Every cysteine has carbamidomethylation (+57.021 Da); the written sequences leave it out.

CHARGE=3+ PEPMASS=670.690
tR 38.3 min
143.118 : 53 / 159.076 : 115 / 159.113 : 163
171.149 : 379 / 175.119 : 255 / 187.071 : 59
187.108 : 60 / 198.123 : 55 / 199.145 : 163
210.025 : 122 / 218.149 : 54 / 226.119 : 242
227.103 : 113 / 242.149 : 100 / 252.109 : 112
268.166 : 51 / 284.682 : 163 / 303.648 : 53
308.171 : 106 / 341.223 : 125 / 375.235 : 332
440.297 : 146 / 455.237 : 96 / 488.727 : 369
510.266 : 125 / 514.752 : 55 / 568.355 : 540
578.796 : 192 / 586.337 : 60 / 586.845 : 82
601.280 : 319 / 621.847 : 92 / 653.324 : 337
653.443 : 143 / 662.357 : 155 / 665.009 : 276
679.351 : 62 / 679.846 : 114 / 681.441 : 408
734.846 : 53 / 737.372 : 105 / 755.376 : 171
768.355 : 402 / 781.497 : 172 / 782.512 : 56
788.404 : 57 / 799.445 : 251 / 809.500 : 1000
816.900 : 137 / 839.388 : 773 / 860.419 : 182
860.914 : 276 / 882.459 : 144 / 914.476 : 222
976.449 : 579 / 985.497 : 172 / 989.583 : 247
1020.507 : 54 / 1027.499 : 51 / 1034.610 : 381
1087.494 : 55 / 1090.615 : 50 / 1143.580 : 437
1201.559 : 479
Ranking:
  RIGLQLQPQHADYDSIR, 0.99
Elemental formula: C87H140N28O27; Cleavages seen: 10 of 16; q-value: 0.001; Source protein: Luciferase-like domain-containing protein (RAM_11815, A0A9R0NUG8); Location: 7-23; Measured neutral mass: 2009.048 Da; Peptide ends: one end was not made by the enzyme
Assignments: 175.119 [y1], 375.235 [y3], 653.324 [y5], 768.355 [y6], 839.388 [y7], 976.449 [y8], 488.727 [y8^2], 1201.559 [y10], 601.280 [y10^2], 440.297 [b4], 568.355 [b5], 284.682 [b5^2], 681.441 [b6], 341.223 [b6^2], 809.500 [b7], 1034.610 [b9], 586.337 [b10^2], 653.443 [a6], 665.009 [precursor-NH3^3], 159.076 [int AD-CO], 187.071 [int AD], 198.123 [int QP-CO], 226.119 [int QP], 242.149 [int LQ]

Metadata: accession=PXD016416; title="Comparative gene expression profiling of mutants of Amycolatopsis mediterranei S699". Organism of origin: Amycolatopsis mediterranei S699. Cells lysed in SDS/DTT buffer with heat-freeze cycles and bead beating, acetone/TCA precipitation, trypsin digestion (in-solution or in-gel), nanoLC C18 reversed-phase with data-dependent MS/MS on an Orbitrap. The sample: material: cells. The digest was prepared with trypsin. Instrument | Q Exactive.